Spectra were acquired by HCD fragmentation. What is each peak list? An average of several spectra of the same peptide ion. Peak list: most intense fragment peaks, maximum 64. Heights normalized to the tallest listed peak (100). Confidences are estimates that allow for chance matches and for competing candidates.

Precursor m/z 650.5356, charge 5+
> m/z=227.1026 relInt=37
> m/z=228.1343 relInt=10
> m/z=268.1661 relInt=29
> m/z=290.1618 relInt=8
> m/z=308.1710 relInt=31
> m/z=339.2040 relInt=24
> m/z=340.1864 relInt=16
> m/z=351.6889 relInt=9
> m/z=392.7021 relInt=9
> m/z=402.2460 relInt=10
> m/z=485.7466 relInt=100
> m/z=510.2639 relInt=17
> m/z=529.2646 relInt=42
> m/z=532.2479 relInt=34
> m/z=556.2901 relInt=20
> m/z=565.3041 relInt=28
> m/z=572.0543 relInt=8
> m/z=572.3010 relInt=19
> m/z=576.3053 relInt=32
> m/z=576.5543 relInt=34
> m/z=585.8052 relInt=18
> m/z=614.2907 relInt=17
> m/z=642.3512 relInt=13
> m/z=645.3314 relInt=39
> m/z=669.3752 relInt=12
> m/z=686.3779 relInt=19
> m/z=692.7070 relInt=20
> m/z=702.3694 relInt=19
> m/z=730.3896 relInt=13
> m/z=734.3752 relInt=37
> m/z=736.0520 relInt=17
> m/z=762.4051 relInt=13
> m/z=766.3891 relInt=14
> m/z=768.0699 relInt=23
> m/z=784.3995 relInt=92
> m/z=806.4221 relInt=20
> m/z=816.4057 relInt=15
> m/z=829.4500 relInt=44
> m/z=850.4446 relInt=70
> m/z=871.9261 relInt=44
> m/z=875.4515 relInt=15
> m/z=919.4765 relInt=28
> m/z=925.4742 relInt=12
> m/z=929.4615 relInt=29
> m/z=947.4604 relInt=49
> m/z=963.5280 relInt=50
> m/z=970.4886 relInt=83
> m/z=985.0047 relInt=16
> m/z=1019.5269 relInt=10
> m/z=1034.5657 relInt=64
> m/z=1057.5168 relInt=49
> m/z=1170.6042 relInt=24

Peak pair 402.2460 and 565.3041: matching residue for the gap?
Gap: 163.0581 | Match: tyrosine (Y) | Residue mass: 163.0633

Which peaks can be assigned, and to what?
  227.1026 internal PE
  228.1343 internal IN
  290.1618 b3-18
  308.1710 b3
  340.1864 internal PEL
  351.6889 y5^2
  392.7021 b7^2
  402.2460 y3
  485.7466 y8^2
  529.2646 y9^2
  556.2901 b5
  565.3041 y4
  585.8052 y10^2
  642.3512 y11^2
  669.3752 b6
  692.7070 y19^3
  702.3694 y5
  766.3891 b7-18
  768.0699 y21^3
  784.3995 b7
  806.4221 y15^2
  816.4057 y6
  919.4765 a8
  925.4742 y17^2
  929.4615 b8-18
  947.4604 b8
  970.4886 y8
  1057.5168 y9
  1170.6042 y10

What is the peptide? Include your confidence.
1. GLHFTLDYPELLTHSGPSILSPGNHYINR, 99%

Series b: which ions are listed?
b3, b5, b6, b7 and b8.

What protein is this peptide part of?
L-aspartate oxidase (nadB, P10902), residues 512 to 540.